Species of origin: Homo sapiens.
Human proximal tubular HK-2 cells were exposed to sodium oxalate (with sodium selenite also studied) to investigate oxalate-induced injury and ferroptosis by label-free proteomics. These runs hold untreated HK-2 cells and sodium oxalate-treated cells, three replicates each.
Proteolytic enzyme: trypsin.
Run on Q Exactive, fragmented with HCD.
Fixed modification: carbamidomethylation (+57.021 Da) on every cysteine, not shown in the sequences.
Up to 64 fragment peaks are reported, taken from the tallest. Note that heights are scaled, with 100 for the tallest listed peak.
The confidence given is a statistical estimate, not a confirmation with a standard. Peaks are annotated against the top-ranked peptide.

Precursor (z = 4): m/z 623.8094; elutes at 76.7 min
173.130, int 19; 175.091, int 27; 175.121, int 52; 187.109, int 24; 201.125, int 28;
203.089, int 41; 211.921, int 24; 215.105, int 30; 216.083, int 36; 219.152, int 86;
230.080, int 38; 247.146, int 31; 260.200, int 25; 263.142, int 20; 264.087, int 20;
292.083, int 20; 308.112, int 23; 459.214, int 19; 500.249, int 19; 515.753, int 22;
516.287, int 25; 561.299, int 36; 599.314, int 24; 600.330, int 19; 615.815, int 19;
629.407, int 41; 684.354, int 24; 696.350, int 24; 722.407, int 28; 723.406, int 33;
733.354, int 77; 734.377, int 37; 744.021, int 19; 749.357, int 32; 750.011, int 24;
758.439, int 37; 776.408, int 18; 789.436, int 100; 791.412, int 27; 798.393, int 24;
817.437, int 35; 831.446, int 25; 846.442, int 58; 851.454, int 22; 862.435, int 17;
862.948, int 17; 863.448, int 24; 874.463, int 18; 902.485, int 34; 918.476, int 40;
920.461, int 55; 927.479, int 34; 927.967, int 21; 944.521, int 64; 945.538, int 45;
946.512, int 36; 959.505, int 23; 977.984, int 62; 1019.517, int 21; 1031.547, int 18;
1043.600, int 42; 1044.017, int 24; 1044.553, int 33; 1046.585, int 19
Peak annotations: 175.121: y1 +R; 561.299: y5; 733.354: y7 +GD; 846.442: y8 +L; 959.505: y9 +L; 862.948: y15(2+); 927.479: y16(2+) +E; 977.984: y17(2+) +T; 749.357: y19(3+) +CM; 798.393: y20(3+) +F; 247.146: b2 +VF; 789.436: y14-H2O(2+); 918.476: y16-H2O(2+); 219.152: a2; 863.448: y15(2+) M+1
Proposed sequence: VFCMTEEELKEHLLGDSAIDR [90%]
Mods: only the fixed ones | Formula: C106H170N28O37S2 | Calculated monoisotopic mass: 2491.1723 Da | Precursor error: +14.5 ppm | Explained intensity: 34% | Protein: Actin-histidine N-methyltransferase (SETD3, Q86TU7) | Residues whose order the peaks leave open: C3-M4, E7-H12, G15-D16, S17-D20